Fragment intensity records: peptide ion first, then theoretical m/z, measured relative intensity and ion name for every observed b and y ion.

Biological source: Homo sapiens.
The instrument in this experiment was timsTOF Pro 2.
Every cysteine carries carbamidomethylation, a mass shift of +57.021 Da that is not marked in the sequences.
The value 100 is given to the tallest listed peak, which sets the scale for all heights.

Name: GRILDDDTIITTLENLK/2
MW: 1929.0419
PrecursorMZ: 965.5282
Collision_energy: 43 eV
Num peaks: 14
440.298 100 b4+
555.325 52 b5+
616.366 93 y5+
670.352 70 b6+
717.414 41 y6+
785.379 69 b7+
818.462 70 y7+
886.427 63 b8+
931.546 61 y8+
999.511 44 b9+
1145.678 50 y10+
1213.642 10 b11+
1314.690 38 b12+
1375.731 33 y12+

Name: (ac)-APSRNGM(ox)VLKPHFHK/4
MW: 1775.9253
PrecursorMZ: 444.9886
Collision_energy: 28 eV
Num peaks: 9
284.172 62 y2+
431.240 50 y3+
503.303 60 y8++
568.299 47 y4+
625.305 27 b6+
665.352 100 y5+
793.447 43 y6+
906.531 50 y7+
1005.599 30 y8+

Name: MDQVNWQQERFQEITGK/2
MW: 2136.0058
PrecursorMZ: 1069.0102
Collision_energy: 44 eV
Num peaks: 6
375.133 100 b3+
418.266 58 y4+
547.309 84 y5+
822.436 71 y7+
978.537 65 y8+
1590.712 48 b12+

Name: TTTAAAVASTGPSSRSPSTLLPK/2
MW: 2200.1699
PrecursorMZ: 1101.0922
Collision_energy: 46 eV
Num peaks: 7
357.250 82 y3+
687.367 73 b8+
774.399 100 b9+
1326.738 26 y13+
1427.785 16 y14+
1446.718 39 b16+
1585.854 44 y16+

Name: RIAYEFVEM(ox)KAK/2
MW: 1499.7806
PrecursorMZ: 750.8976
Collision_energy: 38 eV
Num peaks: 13
218.150 20 y2+
346.245 34 y3+
493.280 10 y4+
504.293 30 b4+
622.323 25 y5+
633.336 100 b5+
721.391 29 y6+
780.404 33 b6+
879.472 58 b7+
1008.515 23 b8+
1155.550 16 b9+
1283.645 3 b10+
1354.682 24 b11+